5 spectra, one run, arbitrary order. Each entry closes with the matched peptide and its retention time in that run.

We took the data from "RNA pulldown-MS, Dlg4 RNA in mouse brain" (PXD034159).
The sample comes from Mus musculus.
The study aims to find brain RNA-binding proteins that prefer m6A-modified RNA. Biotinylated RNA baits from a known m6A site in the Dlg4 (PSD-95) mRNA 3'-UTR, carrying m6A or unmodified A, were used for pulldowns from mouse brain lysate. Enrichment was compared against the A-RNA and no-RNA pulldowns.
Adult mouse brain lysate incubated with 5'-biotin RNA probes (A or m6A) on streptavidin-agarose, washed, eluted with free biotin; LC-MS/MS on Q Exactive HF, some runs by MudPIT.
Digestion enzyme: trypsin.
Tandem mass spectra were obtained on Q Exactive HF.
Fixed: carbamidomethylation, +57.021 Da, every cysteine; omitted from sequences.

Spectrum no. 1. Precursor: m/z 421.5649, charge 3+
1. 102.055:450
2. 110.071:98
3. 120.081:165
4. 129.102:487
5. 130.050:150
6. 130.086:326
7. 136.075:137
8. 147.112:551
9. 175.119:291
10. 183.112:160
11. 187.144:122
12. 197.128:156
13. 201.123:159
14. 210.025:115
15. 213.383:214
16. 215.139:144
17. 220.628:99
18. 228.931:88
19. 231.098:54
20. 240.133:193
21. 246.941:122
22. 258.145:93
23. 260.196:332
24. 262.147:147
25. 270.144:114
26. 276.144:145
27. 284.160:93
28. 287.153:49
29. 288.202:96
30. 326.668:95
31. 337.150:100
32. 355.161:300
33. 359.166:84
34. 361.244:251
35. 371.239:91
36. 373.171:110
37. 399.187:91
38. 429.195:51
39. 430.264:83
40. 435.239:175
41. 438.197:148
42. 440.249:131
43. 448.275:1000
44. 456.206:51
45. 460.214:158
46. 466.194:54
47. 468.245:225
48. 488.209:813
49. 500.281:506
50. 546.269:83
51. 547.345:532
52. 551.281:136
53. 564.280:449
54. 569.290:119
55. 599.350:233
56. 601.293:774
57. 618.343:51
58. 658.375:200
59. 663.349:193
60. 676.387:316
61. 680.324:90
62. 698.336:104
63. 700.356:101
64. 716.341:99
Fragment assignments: 102.055 a1, 129.102 y1-H2O, 130.086 y1-NH3, 147.112 y1, 240.133 b2-H2O, 258.145 b2, 260.196 y2, 355.161 b3-H2O, 361.244 y3, 373.171 b3, 430.264 y4-H2O, 448.275 y4, 468.245 b4-H2O, 547.345 y5, 569.290 b5-H2O, 658.375 y6-H2O, 676.387 y6, 698.336 b6-H2O, 716.341 b6
Proposed peptides:
#1 EKDLTEVSTLK (99%)
Looks chimeric with: SRDEIVEM(+15.99)IR [z=3] - 175.119 y1, 288.202 y2, 359.166 b3, 435.239 y3, 488.209 b4, 564.280 y4, 601.293 b5, 663.349 y5, 700.356 b6
Elution time: 37.2 minutes

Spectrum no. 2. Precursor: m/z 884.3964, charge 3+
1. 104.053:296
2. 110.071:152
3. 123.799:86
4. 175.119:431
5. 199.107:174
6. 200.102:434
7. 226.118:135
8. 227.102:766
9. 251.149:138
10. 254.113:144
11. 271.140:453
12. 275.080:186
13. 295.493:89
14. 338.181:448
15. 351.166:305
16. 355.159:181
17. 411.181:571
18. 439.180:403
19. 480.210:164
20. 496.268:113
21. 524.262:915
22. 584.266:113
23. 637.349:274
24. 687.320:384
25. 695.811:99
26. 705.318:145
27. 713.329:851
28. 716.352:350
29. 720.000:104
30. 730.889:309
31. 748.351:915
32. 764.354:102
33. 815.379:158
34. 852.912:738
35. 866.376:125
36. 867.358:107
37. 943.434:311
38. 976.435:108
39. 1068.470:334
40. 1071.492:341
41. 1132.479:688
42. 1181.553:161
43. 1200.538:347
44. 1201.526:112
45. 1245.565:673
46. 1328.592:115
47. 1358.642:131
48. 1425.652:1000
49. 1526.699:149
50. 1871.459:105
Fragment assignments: 104.053 imm(M), 175.119 y1, 199.107 int(TP), 200.102 b2, 226.118 int(PQ), 227.102 int(PE), 254.113 b3-NH3, 271.140 b3, 338.181 y2, 351.166 b4-NH3, 355.159 int(PQE), 439.180 int(PEPD), 480.210 b5-NH3, 524.262 y3, 687.320 y4, 713.329 y10 2+, 815.379 y5, 943.434 y6, 976.435 b10-H2O, 1071.492 y7, 1200.538 y8, 1328.592 y9, 1425.652 y10, 1526.699 y11
Proposed peptides:
#1 QAAPEPDPSTMTPQEQQQYWYR (99%)
Elution time: 58.8 minutes

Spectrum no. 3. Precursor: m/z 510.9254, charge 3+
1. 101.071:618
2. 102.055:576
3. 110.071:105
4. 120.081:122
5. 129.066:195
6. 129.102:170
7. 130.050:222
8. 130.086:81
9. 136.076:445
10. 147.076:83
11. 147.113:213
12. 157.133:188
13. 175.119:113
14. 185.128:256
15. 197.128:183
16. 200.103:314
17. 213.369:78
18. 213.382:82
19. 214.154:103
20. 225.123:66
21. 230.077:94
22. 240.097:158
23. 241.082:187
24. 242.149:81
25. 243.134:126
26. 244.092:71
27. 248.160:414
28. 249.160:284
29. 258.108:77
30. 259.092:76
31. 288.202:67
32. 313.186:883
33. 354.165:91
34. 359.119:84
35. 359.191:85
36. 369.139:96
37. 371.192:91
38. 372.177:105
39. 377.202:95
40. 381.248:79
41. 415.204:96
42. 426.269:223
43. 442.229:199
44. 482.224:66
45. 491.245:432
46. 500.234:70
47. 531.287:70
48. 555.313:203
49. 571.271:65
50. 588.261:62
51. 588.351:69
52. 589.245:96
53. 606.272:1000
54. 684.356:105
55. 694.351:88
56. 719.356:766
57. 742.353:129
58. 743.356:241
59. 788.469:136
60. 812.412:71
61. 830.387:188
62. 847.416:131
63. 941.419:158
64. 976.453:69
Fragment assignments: 101.071 imm(Q), 102.055 imm(E), 129.102 y1-H2O, 130.086 y1-NH3, 147.113 y1, 157.133 a2, 185.128 b2, 200.103 int(AQ), 214.154 int(QL-CO), 225.123 int(LE-H2O), 230.077 int(DN), 240.097 int(EQ-H2O), 241.082 int(EE-H2O), 242.149 int(QL), 243.134 int(LE), 244.092 int(NE), 248.160 y2, 258.108 int(EQ), 259.092 int(EE), 313.186 b3, 354.165 int(LEE-H2O), 359.119 int(DNE), 359.191 y3-H2O, 371.192 int(QLE), 372.177 int(LEE), 377.202 y3, 415.204 y7-H2O 2+, 426.269 b4, 442.229 int(AQLE), 491.245 y4, 500.234 int(QLEE), 555.313 b5, 588.261 y5-H2O, 589.245 y5-NH3, 606.272 y5, 684.356 b6, 719.356 y6, 812.412 b7, 830.387 y7-NH3, 847.416 y7, 976.453 y8
Proposed peptides:
#1 IAQLEEQLDNETK (99%)
Elution time: 47.0 minutes

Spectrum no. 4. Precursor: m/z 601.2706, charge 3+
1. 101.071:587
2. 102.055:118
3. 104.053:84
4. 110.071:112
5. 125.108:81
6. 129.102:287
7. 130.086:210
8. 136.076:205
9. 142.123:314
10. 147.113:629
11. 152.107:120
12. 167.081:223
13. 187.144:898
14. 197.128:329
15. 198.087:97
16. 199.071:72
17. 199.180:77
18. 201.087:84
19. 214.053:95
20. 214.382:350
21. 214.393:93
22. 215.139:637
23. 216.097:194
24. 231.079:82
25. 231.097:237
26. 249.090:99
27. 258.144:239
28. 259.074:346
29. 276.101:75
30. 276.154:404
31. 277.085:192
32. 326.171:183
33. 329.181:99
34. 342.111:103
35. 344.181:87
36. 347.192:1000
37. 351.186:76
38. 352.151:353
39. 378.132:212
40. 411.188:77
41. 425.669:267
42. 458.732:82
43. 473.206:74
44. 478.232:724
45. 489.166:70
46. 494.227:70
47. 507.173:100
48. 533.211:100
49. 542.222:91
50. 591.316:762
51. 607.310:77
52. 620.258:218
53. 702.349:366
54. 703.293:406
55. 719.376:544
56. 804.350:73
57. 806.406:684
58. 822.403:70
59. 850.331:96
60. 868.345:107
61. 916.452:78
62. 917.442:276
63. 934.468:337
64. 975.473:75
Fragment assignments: 101.071 imm(Q), 102.055 imm(E), 104.053 imm(M), 129.102 y1-H2O, 130.086 y1-NH3, 147.113 y1, 187.144 a2, 197.128 b2-H2O, 198.087 int(QS-H2O), 201.087 int(AE), 215.139 b2, 216.097 int(QS), 231.079 int(TM(+15.99)-H2O), 231.097 int(TE), 249.090 int(TM(+15.99)), 258.144 y2-H2O, 259.074 int(EM(+15.99)-H2O), 276.101 int(M(+15.99)Q), 276.154 y2, 277.085 int(EM(+15.99)), 326.171 b3-H2O, 329.181 y3-H2O, 344.181 b3, 347.192 y3, 351.186 y6-H2O 2+, 378.132 int(TEM(+15.99)), 458.732 y8-H2O 2+, 473.206 b4-H2O, 478.232 y4, 507.173 int(TEM(+15.99)E), 591.316 y5, 620.258 b5, 702.349 y6-NH3, 703.293 b6-H2O, 719.376 y6, 806.406 y7, 850.331 b7-H2O, 868.345 b7, 916.452 y8-H2O, 917.442 y8-NH3, 934.468 y8
Proposed peptides:
#1 LTEM(+15.99)ETM(+15.99)QSQLMAEK (99%)
Elution time: 37.9 minutes

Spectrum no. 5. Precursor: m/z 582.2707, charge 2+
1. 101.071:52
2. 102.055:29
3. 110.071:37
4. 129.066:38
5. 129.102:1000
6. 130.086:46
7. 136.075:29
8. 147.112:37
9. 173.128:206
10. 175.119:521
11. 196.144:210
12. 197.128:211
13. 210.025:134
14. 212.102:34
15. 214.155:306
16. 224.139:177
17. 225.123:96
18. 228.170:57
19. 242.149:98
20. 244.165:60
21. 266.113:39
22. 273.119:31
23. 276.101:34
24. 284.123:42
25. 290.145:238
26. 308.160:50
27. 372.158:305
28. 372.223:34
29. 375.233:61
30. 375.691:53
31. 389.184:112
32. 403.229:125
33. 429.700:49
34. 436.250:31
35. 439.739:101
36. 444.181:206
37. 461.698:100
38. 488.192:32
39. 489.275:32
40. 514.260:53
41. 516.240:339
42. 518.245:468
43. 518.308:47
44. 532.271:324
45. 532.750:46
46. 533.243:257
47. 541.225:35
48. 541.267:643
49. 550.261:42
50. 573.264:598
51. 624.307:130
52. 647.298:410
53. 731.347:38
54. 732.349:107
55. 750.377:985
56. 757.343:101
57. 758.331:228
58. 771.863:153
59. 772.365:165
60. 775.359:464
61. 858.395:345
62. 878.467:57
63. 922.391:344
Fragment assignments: 101.071 a1, 102.055 imm(E), 175.119 y1, 214.155 a2, 224.139 b2-H2O, 225.123 b2-NH3, 242.149 b2, 273.119 y2-NH3, 276.101 int(M(+15.99)Q), 290.145 y2, 372.158 b3-NH3, 389.184 b3, 403.229 y3, 429.700 y7-CH4SO 2+, 461.698 y7 2+, 514.260 y4-H2O, 518.245 y8 2+, 532.271 y4, 573.264 precursor-H2O 2+, 647.298 y5, 757.343 y6-H2O, 758.331 y6-NH3, 775.359 y6, 858.395 y7-CH4SO, 922.391 y7
Proposed peptides:
#1 QLM(+15.99)QDELDR (99%)
Elution time: 29.6 minutes